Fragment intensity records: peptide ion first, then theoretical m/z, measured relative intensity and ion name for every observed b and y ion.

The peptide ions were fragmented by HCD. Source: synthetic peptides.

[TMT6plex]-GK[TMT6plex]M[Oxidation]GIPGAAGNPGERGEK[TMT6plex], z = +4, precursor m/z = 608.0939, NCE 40
734.889:100 = y13^2
686.363:33 = y12^2
562.340:24 = y3
501.283:17 = y7^2
376.276:16 = y1
424.757:15 = b4^2
1027.546:15 = b17^2
657.852:13 = y11^2
481.299:12 = b5^2
359.724:10 = y4^2
1468.771:9 = y13
586.815:8 = y9^2
622.333:8 = y10^2
819.942:7 = y15^2
1001.558:7 = y7
685.367:6 = b17^3
490.262:4 = y13^3
505.318:4 = y2
593.855:4 = b8^2
287.192:3 = b1
322.728:3 = b2^2
424.245:3 = y5^2
629.373:3 = b9^2
791.431:3 = y14^2
396.246:2 = b3^2
644.450:2 = b2
1172.622:2 = y9
642.352:1 = b16^3
714.905:1 = b11^2
718.441:1 = y4
961.591:1 = b5

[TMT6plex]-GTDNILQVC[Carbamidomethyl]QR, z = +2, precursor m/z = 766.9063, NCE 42
617.309:100 = b4
503.266:74 = b3
730.393:68 = b5
175.119:43 = y1
1030.546:34 = y8
843.477:33 = b6
971.536:20 = b7
803.419:16 = y6
287.192:14 = b1
463.208:14 = y3
303.178:13 = y2
562.277:11 = y4
690.335:11 = y5
388.239:10 = b2
916.503:6 = y7
1070.604:3 = b8
1145.573:3 = y9
1246.621:2 = y10

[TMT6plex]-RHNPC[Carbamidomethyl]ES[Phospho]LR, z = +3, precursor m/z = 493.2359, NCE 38
175.119:100 = y1
288.203:57 = y2
447.732:31 = b5^2
512.253:29 = b6^2
319.190:25 = b3^2
523.330:20 = b2
386.271:17 = b1
637.373:16 = b3
367.717:10 = b4^2
262.169:7 = b2^2

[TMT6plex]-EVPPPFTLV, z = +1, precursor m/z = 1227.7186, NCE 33
770.445:100 = y7
673.392:54 = y6
458.281:49 = b2
359.213:34 = b1
555.334:24 = b3
576.339:7 = y5
869.513:3 = y8
652.387:2 = b4
896.508:2 = b6
997.556:2 = b7
1110.640:2 = b8

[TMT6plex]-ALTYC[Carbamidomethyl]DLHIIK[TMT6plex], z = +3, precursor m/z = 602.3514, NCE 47
489.360:100 = y2
515.339:84 = b3
376.276:82 = y1
953.460:77 = b6
301.207:48 = b1
414.291:47 = b2
602.444:42 = y3
678.402:24 = b4
838.433:6 = b5
1066.544:6 = b7
739.503:5 = y4
370.255:4 = y4^2

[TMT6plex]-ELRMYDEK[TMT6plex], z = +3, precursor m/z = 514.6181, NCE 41
505.318:100 = y2
519.268:82 = b6^2
376.276:67 = y1
620.345:61 = y3
359.213:59 = b1
592.321:44 = y7^2
314.703:37 = b3^2
472.297:34 = b2
783.409:31 = y4
253.163:22 = y2^2
914.449:20 = y5
1037.529:10 = b6
583.789:8 = b7^2
380.223:5 = b4^2
461.755:4 = b5^2
535.779:4 = y6^2
1166.571:3 = b7
392.208:2 = y4^2